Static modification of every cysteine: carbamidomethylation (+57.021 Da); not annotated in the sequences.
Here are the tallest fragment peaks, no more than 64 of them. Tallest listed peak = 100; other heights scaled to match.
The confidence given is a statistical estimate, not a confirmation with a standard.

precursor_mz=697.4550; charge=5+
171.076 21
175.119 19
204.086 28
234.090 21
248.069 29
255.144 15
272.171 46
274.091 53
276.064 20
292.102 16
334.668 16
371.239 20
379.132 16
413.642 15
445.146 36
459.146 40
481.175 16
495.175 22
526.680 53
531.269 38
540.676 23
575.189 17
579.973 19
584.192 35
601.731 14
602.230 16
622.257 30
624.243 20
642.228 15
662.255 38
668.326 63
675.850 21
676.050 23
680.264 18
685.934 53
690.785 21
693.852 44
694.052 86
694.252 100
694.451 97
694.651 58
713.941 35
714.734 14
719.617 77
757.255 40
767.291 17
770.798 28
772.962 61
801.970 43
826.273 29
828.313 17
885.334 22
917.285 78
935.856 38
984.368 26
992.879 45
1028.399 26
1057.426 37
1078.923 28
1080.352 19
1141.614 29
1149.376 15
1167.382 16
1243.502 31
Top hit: CDQHTDCYSCTANTNDCHWCNDHCVPR (99%)
Chemical formula: C135H195N47O51S6 | Precursor mass error: -1.4 ppm | Explained intensity: 76% | Order not shown by the fragments: C1-D2, Q3-T5, C20-D22
Annotated peaks: 175.119 is y1; 272.171 is y2; 371.239 is y3; 531.269 is y4; 668.326 is y5; 334.668 is y5^2+; 1057.426 is y8; 1243.502 is y9; 622.257 is y9^2+; 690.785 is y10^2+; 770.798 is y11^2+; 828.313 is y12^2+; 885.334 is y13^2+; 935.856 is y14^2+; 624.243 is y14^3+; 992.879 is y15^2+; 662.255 is y15^3+; 1028.399 is y16^2+; 685.934 is y16^3+; 1078.923 is y17^2+; 719.617 is y17^3+; 772.962 is y18^3+; 801.970 is y19^3+; 276.064 is b2; 642.228 is b5; 757.255 is b6; 379.132 is b6^2+; 917.285 is b7; 459.146 is b7^2+; 1080.352 is b8; 540.676 is b8^2+; 1167.382 is b9; 584.192 is b9^2+; 714.734 is b11^2+; 255.144 is y2-17; 984.368 is y15-17^2+; 1149.376 is b9-18; 575.189 is b9-18^2+; 248.069 is a2; 693.852 is precursor-18^5+; 694.052 is precursor-17^5+; 694.252 is precursor-17^5+ isotope; 694.451 is precursor-17^5+ 2nd isotope; 694.651 is precursor-17^5+ 3rd isotope

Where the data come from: Enzymatic digestion was performed using trypsin. The technique used to fragment the peptides was HCD.